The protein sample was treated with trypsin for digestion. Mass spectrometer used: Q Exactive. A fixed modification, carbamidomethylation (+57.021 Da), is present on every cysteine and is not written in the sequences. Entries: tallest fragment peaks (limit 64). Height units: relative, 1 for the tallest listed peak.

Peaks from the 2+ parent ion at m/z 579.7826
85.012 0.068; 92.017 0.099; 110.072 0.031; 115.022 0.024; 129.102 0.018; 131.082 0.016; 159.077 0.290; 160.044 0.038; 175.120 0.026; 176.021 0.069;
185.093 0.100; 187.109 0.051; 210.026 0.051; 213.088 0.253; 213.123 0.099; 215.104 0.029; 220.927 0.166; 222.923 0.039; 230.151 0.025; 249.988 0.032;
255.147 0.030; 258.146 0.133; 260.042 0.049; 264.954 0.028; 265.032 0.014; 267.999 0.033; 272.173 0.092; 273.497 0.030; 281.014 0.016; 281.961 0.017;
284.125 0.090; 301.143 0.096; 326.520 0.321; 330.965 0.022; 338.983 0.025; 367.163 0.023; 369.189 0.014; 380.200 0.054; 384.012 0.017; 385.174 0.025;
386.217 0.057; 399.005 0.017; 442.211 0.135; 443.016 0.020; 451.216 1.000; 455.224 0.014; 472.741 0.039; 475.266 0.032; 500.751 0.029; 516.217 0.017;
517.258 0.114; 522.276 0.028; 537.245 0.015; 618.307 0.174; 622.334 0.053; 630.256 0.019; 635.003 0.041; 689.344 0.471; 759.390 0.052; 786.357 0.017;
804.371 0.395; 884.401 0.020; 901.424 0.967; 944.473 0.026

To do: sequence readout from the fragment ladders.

The precursor sits at m/z 579.7826 with charge 2+, so the neutral mass is 1157.551 Da.

For the y series, read from the C-terminus and start from water plus a proton (19.018):
y1 175.120: +156.102 = R
y2 272.173: +97.053 = P
y3 386.217: +114.044 = N
y4 517.258: +131.041 = M
y5 618.307: +101.049 = T
y6 689.344: +71.037 = A
y7 804.371: +115.027 = D
y8 901.424: +97.053 = P
Spacing between the final y ion and MH+: 257.13 = a gap that may be A + W, or E + K, or R + T (this step gives no order)

With a proton (1.007) as the starting point, the b ladder from the N-terminus reads:
b2 159.077: +158.070 = a gap that may be A + S, or G + T (this step gives no order)
b3 258.146: +99.069 = V

So far the sequence reads [158.070 Da]VPDATMNPR, with masses in place of the unread parts.

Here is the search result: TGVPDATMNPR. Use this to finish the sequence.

158.070 Da is TG, whose residues add up to 158.069.
Its calculated mass is 1157.550 Da, and the precursor gives 1157.551.

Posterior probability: 0.99
Peak annotations:
ion	m/z
a2	131.082
b2	159.077
y1	175.120
int. PD-CO	185.093
int. PD	213.088
a3	230.151
y2-NH3	255.147
b3	258.146
y2	272.173
int. PDA	284.125
y5-NH3++	301.143
y3-NH3	369.189
int. PDAT	385.174
y3	386.217
y8-H2O++	442.211
y8++	451.216
y9++	500.751
int. PDATM	516.217
y4	517.258
y5	618.307
int. PDATMN	630.256
y6	689.344
y7-H2O	786.357
y7	804.371
y8-NH3	884.401
y8	901.424